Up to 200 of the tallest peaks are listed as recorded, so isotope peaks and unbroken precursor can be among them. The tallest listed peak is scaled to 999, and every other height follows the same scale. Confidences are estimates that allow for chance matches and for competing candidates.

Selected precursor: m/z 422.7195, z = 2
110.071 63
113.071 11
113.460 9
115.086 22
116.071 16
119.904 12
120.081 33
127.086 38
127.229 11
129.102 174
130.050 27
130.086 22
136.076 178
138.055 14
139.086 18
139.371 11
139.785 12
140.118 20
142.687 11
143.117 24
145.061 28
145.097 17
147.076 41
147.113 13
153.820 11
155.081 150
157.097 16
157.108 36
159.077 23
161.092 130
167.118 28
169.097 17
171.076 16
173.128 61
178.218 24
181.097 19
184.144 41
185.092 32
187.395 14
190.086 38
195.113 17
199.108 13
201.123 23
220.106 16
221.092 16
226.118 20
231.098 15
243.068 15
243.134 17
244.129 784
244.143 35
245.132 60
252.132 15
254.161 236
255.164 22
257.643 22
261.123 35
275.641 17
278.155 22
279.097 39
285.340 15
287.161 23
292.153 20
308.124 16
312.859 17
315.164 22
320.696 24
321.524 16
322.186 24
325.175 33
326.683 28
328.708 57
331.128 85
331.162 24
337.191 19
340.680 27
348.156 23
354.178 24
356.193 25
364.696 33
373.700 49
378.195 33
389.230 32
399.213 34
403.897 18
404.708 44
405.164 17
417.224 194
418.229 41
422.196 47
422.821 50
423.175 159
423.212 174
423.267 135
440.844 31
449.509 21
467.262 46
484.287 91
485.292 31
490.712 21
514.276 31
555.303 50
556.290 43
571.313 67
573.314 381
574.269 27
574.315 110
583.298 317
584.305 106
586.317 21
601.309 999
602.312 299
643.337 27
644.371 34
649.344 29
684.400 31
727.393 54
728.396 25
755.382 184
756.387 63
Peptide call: RPYPSPGA - 99%
Modifications: none | Molecular formula: C38H57N11O11 | Explained intensity: 61% | Cleavages seen: 6 of 7 | Source protein: Polyglutamine-binding protein 1 (PQBP1, O60828) | Position in protein: 243-250 | Protein's organism: Homo sapiens | Measured neutral mass: 843.424 Da
Peaks accounted for: 601.309 b5 | 244.129 y3 | 573.314 a5 | 583.298 b5-H2O | 602.312 b5 13C | 254.161 b2 | 417.224 b3 | 755.382 b7 | 136.076 Y immonium | 155.081 int(PG) | 574.315 a5 13C | 584.305 b5-H2O 13C | 756.387 b7 13C | 245.132 y3 13C | 727.393 a7 | 147.076 y2 | 418.229 b3 13C | 127.086 int(PG-CO) | 261.123 int(PY) | 399.213 b3-H2O | 378.195 b7²⁺ | 389.230 a3 | 185.092 int(PS) | 514.276 b4 | 340.680 b6-H2O²⁺ | 728.396 a7 13C | 331.162 y4 | 348.156 int(YPS) | 255.164 b2 13C | 257.643 b4²⁺ | 226.118 y3-H2O | 292.153 b5-H2O²⁺ | 157.097 int(PS-CO)

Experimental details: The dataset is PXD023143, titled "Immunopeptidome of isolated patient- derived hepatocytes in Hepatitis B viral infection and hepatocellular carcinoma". Material from Homo sapiens was analysed. Sample conditions: extract: HLA-I bound peptides (immunoprecipitation). Protease treatment was omitted before the peptides were measured. Note that the data were acquired on Orbitrap Fusion Lumos with HCD fragmentation.